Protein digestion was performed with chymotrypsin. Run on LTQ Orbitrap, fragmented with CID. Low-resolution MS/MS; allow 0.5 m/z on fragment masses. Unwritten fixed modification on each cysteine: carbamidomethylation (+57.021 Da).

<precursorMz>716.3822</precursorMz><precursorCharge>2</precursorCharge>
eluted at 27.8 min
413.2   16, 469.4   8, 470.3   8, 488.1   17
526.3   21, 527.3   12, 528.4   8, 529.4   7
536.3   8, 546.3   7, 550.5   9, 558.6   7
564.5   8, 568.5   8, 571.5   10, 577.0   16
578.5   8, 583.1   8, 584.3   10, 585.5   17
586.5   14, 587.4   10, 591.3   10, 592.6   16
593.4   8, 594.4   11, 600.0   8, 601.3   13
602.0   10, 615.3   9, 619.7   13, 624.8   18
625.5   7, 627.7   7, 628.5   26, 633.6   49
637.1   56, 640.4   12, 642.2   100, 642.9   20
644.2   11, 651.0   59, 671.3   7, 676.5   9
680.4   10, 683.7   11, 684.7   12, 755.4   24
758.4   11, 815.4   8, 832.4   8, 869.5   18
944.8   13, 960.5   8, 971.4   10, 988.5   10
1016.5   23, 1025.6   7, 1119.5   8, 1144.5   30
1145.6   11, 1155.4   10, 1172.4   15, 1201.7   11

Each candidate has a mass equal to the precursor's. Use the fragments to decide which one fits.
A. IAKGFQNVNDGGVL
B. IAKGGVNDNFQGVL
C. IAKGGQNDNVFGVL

B.

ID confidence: secure
Fragment matches:
526.3 → b6
546.3 → y5-NH3
640.4 → b7
651.0 → b13^2+ or y13-H2O^2+
755.4 → b8
869.5 → b9
988.5 → y9-NH3 or a10
1016.5 → b10
1119.5 → y11
1144.5 → b11
1145.6 → b11 13C
1201.7 → b12